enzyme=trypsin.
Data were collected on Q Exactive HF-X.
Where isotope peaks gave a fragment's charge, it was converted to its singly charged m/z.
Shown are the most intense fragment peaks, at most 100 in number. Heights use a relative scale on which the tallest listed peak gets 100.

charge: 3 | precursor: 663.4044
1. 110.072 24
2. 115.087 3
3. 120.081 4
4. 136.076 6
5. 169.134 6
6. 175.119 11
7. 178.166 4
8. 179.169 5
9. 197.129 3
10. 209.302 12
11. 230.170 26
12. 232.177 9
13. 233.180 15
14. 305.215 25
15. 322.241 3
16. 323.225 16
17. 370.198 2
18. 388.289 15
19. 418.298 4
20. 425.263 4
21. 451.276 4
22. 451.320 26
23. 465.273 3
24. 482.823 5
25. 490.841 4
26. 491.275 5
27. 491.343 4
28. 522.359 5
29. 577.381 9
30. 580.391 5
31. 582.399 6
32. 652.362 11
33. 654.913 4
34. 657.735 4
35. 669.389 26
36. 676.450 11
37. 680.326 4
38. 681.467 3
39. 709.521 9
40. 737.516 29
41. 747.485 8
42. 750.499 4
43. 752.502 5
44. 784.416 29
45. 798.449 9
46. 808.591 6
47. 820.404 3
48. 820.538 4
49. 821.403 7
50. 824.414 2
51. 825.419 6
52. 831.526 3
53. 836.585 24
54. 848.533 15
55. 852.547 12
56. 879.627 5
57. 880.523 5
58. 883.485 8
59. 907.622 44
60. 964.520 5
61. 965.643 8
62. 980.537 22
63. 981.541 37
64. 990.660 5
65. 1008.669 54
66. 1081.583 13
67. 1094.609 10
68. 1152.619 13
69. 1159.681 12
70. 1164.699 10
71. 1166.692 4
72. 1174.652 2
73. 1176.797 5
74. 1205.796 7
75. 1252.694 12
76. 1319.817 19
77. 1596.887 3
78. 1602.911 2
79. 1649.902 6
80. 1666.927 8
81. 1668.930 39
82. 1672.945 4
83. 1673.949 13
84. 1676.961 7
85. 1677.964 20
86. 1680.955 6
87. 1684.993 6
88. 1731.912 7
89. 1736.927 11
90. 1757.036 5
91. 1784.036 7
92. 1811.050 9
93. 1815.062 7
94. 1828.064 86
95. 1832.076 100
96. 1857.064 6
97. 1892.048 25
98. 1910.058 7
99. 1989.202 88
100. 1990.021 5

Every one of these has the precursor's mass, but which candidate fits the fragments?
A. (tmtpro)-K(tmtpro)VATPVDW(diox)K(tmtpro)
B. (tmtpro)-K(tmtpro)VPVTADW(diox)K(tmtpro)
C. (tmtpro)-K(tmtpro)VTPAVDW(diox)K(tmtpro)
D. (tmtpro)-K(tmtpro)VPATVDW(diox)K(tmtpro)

Answer A: (tmtpro)-K(tmtpro)VATPVDW(diox)K(tmtpro). In terms of matched b and y ions, the counts are 12 for A, 7 for B, 8 for C and 8 for D.

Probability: 90%
Explained peaks: 451.320: y1 +K(tmtpro), 669.389: y2 +W(diox), 784.416: y3 +D, 883.485: y4 +V, 980.537: y5 +P, 1081.583: y6 +T, 1152.619: y7 +A, 737.516: b1 +(tmtpro)-K(tmtpro), 836.585: b2 +V, 907.622: b3 +A, 1008.669: b4 +T, 1319.817: b7 +PVD, 652.362: y2-NH3, 990.660: b4-H2O, 709.521: a1, 808.591: a2, 879.627: a3, 657.735: p-NH3^3, 305.215: tag ion